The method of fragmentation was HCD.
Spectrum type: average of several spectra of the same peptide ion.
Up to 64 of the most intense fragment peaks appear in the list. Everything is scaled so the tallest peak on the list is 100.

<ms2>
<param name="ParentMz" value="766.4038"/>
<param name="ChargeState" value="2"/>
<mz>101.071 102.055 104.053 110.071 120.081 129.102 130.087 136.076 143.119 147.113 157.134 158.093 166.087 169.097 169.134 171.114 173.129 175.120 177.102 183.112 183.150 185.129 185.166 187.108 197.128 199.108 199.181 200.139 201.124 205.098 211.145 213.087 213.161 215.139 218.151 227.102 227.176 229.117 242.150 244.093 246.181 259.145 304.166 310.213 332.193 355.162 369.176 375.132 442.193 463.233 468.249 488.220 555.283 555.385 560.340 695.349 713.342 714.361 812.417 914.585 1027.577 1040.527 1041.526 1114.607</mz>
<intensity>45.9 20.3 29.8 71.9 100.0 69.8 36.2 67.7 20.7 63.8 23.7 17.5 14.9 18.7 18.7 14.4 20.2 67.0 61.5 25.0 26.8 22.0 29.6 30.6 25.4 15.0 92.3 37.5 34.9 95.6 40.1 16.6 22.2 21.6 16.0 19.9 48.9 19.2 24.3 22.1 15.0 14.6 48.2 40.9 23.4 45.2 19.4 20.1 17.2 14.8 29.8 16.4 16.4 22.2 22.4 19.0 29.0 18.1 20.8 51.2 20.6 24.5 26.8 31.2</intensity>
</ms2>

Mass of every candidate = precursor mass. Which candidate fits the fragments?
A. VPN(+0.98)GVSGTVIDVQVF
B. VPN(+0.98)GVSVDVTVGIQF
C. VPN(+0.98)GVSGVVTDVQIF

A

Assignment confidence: 0.99
Fragment annotation:
- 101.071: Imm-Q
- 120.081: Imm-F
- 166.087: y1
- 169.134: a2
- 197.128: b2
- 369.176: b4
- 468.249: b5
- 555.283: b6
- 695.349: b8-H2O
- 713.342: b8
- 812.417: b9
- 1040.527: b11
- 1041.526: b11 M+1